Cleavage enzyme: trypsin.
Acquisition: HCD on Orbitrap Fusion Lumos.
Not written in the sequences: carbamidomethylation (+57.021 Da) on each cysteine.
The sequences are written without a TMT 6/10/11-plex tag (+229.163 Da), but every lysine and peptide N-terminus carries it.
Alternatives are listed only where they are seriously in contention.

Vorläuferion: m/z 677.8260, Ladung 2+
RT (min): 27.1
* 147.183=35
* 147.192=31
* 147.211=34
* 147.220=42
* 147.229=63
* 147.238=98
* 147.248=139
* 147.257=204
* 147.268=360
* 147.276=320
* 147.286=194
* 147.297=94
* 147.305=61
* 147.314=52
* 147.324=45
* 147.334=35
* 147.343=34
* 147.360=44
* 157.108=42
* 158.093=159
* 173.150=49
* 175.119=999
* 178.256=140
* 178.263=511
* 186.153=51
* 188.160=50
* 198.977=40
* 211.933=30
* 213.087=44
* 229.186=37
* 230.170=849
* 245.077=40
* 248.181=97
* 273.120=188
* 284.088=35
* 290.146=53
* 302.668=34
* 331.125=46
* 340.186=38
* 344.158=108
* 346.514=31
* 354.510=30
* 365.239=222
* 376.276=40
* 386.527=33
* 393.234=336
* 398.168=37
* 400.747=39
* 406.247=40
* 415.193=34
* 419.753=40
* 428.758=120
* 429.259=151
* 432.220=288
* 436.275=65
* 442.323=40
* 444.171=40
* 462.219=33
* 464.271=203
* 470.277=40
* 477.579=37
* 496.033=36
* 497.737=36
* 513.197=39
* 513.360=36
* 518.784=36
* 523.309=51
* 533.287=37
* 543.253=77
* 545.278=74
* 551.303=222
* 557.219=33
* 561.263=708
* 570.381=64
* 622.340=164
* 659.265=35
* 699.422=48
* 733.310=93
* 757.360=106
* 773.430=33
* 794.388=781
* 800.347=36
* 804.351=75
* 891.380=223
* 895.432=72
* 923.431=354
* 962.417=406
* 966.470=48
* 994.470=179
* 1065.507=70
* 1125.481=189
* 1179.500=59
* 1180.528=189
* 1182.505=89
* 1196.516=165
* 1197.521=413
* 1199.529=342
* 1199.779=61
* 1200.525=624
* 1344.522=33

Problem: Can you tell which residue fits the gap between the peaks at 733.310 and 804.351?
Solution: The observed gap, 71.041, agrees with the residue mass of alanine (A), 71.037.

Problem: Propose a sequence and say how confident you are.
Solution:
* YASAGDEAADR, 99%

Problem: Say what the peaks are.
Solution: 157.108 -> y1-H2O; 158.093 -> y1-NH3; 175.119 -> y1; 230.170 -> intact tag; 245.077 -> int. DE; 273.120 -> y2-NH3; 290.146 -> y2; 331.125 -> int. SAGD; 344.158 -> y3-NH3; 365.239 -> a1; 393.234 -> b1; 415.193 -> y4-NH3; 432.220 -> y4; 436.275 -> a2; 464.271 -> b2; 523.309 -> a3; 533.287 -> b3-H2O; 543.253 -> y5-H2O; 551.303 -> b3; 561.263 -> y5; 622.340 -> b4; 659.265 -> y6-NH3; 733.310 -> y7; 794.388 -> b6; 804.351 -> y8; 891.380 -> y9; 895.432 -> a7; 923.431 -> b7; 962.417 -> y10; 966.470 -> a8; 994.470 -> b8; 1065.507 -> b9; 1180.528 -> b10

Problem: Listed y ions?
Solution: y1, y2, y4, y5, y7, y8, y9 and y10.